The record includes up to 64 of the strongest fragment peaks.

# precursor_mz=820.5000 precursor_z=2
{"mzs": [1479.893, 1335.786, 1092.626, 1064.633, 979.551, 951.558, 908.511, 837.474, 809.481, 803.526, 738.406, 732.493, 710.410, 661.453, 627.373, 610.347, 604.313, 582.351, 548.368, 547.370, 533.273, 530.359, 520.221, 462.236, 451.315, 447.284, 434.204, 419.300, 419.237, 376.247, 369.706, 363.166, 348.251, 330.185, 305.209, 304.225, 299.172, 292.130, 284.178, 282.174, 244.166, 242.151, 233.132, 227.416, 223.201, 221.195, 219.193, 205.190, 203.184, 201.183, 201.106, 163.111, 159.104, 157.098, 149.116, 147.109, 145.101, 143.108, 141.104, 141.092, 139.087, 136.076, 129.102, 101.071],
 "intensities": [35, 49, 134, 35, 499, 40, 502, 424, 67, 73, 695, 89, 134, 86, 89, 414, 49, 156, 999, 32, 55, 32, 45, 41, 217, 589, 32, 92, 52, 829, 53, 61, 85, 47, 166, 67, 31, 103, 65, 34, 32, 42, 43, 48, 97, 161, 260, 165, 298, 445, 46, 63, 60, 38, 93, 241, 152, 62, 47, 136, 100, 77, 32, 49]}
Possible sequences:
#1 (itraq8)-AAYQVAALPK(itraq8) (almost certain, 99%)
Modified residues: an iTRAQ 8-plex tag on the N-terminus and an iTRAQ 8-plex tag on K10; Monoisotopic mass: 1638.9919 Da; Precursor error: -3.9 ppm; Neutral mass: 1638.985 Da; Residues the ladder does not order: none
Annotated peaks:
m/z 101.071: immonium Q
m/z 136.076: immonium Y
m/z 242.151: internal VAA
m/z 292.130: internal YQ
m/z 299.172: internal QVA
m/z 305.209: tag ion
m/z 348.251: a1
m/z 363.166: internal AYQ
m/z 376.247: b1
m/z 447.284: b2
m/z 451.315: y1
m/z 462.236: internal AYQV
m/z 530.359: y2-H2O
m/z 548.368: y2
m/z 582.351: a3
m/z 610.347: b3
m/z 661.453: y3
m/z 710.410: a4
m/z 732.493: y4
m/z 738.406: b4
m/z 803.526: y5
m/z 809.481: a5
m/z 837.474: b5
m/z 908.511: b6
m/z 951.558: a7
m/z 979.551: b7
m/z 1064.633: a8
m/z 1092.626: b8

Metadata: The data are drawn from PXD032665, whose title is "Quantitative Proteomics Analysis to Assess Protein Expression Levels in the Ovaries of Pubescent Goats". The sample is from Capra hircus. Sample conditions: strain: Anhui white goat; material: ovary; itraq mix: prepubertal and pubertal ovaries. Proteins were subjected to digestion with trypsin. What were the spectra measured on? Q Exactive HF.